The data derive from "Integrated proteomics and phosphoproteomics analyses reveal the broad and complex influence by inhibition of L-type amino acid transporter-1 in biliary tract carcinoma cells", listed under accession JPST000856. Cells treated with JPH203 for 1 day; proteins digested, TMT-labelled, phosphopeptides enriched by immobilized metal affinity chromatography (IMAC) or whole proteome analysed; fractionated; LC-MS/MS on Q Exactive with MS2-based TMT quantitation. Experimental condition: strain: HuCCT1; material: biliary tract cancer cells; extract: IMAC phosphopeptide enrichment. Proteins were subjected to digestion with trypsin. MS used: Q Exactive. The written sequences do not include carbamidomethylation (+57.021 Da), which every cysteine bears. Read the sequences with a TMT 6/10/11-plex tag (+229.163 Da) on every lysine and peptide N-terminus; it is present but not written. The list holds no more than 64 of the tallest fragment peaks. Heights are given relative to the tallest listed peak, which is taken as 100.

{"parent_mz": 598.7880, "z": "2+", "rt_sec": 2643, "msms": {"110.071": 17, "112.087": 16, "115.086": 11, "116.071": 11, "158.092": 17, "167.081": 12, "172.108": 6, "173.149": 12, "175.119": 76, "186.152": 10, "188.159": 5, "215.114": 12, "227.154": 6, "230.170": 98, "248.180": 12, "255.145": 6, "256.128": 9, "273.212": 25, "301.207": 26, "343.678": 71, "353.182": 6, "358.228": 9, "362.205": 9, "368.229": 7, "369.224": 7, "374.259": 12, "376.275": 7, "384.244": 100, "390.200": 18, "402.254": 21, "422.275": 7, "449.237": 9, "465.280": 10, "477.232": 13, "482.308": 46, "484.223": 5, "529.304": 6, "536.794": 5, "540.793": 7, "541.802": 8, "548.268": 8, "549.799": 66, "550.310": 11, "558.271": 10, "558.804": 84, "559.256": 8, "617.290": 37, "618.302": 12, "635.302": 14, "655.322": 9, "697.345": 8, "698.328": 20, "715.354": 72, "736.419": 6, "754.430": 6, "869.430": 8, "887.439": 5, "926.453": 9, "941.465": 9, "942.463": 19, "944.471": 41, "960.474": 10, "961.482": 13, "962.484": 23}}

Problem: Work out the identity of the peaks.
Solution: immonium R-17 112.087, y(1)-17 158.092, y(1) 175.119, y(2)-17 215.114, intact tag 230.170, internal PSA 256.128, a(1) 273.212, b(1) 301.207, internal PPSA 353.182, b(2)-98 384.244, internal PPSAM 484.223, parent-98^2 549.799, y(6) 618.302, y(7)-18 697.345, y(7)-17 698.328, y(7) 715.354, b(6)-98 736.419

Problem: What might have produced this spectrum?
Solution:
* AT[+79.9663]PPSAMGR, strong

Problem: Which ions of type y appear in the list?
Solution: y1, y6 and y7.

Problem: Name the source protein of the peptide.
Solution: Period circadian protein homolog 2 (PER2, O15055), residues 967 to 975.

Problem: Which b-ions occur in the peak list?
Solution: b1.

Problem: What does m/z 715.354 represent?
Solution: The m/z 715.354 peak is y(7), meaning the last 7 residues (PPSAMGR), charge 1+.